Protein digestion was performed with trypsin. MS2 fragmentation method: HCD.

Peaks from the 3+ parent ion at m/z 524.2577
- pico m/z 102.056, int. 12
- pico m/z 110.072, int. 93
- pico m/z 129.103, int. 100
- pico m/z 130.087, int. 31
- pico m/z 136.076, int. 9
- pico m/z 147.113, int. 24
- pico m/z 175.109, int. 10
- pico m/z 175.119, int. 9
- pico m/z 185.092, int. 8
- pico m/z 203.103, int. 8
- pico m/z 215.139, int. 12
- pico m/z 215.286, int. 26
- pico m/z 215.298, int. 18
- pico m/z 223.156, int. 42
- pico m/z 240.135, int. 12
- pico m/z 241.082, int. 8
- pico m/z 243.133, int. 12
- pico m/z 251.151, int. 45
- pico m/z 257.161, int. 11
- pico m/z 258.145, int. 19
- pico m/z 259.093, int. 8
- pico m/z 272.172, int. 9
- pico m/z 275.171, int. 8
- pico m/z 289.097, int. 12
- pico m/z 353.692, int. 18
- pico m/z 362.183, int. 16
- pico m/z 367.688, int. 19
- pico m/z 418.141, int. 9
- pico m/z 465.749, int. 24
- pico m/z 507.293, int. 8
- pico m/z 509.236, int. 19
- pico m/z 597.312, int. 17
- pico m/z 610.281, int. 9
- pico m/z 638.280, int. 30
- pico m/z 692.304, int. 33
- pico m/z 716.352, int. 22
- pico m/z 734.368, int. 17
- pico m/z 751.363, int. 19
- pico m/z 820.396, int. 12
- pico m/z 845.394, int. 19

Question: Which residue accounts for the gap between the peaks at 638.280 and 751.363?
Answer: Peak-to-peak difference 113.083; matches leucine or isoleucine (L/I), residue mass 113.084.

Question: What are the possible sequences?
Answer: HLEEELKC(cam)QEQK
P(correct): 0.99

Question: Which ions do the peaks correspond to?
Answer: {"Imm-E": 102.056, "Imm-H": 110.072, "y1-18": 129.103, "y1-17": 130.087, "y1": 147.113, "internal LE-28": 215.139, "a2": 223.156, "internal EE-18": 241.082, "internal LE": 243.133, "b2": 251.151, "y2-18": 257.161, "y2-17": 258.145, "internal EE": 259.093, "y2": 275.171, "internal C(cam)Q": 289.097, "b3-18": 362.183, "internal C(cam)QE": 418.141, "b4": 509.236, "a5": 610.281, "b5": 638.280, "y5": 692.304, "b6": 751.363, "y6": 820.396}

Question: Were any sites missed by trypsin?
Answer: missed=1; after K7.

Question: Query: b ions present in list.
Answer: b2, b4, b5 and b6.

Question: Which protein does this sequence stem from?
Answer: High affinity immunoglobulin gamma Fc receptor I (FCGR1A, P12314, Homo sapiens), residues 346 to 357 (other genes whose proteins hold it: 1).